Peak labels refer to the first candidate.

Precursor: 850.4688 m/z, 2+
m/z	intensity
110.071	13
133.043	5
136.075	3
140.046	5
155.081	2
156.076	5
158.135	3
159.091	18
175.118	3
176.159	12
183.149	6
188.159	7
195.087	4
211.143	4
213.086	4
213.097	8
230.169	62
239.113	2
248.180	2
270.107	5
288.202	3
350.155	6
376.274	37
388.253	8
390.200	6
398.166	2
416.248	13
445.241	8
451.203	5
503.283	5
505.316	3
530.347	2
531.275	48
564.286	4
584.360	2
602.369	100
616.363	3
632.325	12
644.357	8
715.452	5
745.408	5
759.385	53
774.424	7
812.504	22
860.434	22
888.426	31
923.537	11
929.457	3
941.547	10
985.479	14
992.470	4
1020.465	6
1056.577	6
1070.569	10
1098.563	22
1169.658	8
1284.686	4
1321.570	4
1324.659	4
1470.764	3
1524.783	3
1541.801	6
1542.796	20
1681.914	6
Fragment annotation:
* 376.274 = y1 +K[TMT6plex]
* 505.316 = y2 +E
* 602.369 = y3 +P
* 715.452 = y4 +I
* 812.504 = y5 +P
* 941.547 = y6 +E
* 1056.577 = y7 +D
* 1169.658 = y8 +I
* 1284.686 = y9 +D
* 416.248 = b1 +[TMT6plex]-W
* 531.275 = b2 +D
* 644.357 = b3 +I
* 759.385 = b4 +D
* 888.426 = b5 +E
* 985.479 = b6 +P
* 1098.563 = b7 +I
* 1324.659 = b9 +PE
* 584.360 = y3-H2O
* 923.537 = y6-H2O
* 388.253 = a1
* 503.283 = a2
* 616.363 = a3
* 860.434 = a5
* 1070.569 = a7
* 183.149 = internal PI-CO
* 211.143 = internal PI
* 159.091 = imm W
* 230.169 = whole tag
Proposed sequence: [TMT6plex]-WDIDEPIPEK[TMT6plex] (confidence 99%)
Mods: a TMT 6/10/11-plex tag on the N-terminus and a TMT 6/10/11-plex tag on K10
Calculated mass: 1698.9234 Da
Mass error: -0.2 ppm
Organism: Nematostella vectensis
Neutral mass: 1698.923 Da
Residues the ladder does not order: none

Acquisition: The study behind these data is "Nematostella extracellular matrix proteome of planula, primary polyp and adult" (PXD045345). Source species: Nematostella vectensis. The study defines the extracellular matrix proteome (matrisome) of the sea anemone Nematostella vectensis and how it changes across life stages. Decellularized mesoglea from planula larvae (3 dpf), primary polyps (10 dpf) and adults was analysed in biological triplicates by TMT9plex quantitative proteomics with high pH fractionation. Sample details: material: decellularized mesoglea (extracellular matrix). Digestion protease: trypsin. MS/MS acquired on Q Exactive.